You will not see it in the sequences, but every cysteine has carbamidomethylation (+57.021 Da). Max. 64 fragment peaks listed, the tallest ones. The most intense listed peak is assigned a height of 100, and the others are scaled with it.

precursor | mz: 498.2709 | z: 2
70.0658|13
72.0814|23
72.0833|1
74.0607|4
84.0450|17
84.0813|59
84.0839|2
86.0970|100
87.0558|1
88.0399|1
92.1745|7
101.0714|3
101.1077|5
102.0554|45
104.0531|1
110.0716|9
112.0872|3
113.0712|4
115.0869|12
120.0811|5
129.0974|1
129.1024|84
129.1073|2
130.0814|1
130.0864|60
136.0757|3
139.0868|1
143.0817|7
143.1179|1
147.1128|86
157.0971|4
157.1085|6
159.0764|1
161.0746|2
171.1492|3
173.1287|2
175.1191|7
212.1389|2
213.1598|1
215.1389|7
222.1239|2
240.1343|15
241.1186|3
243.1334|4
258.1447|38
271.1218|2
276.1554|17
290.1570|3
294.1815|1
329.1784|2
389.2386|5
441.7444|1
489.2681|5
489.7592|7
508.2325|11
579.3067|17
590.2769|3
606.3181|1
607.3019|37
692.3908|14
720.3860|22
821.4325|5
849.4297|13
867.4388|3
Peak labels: immonium V at 72.0814, immonium E-H2O at 84.0450, immonium K-NH3 at 84.0813, immonium L/I at 86.0970, immonium K at 101.1077, immonium E at 102.0554, immonium M at 104.0531, immonium R-NH3 at 112.0872, y1-H2O at 129.1024, y1-NH3 at 130.0864, immonium Y at 136.0757, y1 at 147.1128, GV internal at 157.0971, VL internal at 213.1598, LE-CO internal at 215.1389, LE internal at 243.1334, y2-H2O at 258.1447, b2-NH3 at 271.1218, y2 at 276.1554, y3 at 389.2386, precursor-H2O^2+ at 489.2681, precursor-NH3^2+ at 489.7592, b4 at 508.2325, a5 at 579.3067, b5-NH3 at 590.2769, b5 at 607.3019, a6 at 692.3908, b6 at 720.3860, a7 at 821.4325, b7 at 849.4297
Putative peptide: RMYGVLEK
Confidence in the match: 99%
Modifications: none; Chemical formula: C44H74N12O12S; Precursor error: +0.3 ppm; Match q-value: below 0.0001; Species: Aliivibrio salmonicida; Order taken from the database: R1-G4

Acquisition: organism=Aliivibrio salmonicida LFI1238. Conditions of this sample: strain: LFI1238; medium: minimal medium with 1% beta-chitin as sole carbon source; time: mid-exponential phase. Digestion enzyme: trypsin. Instrument and fragmentation method: Q Exactive, HCD.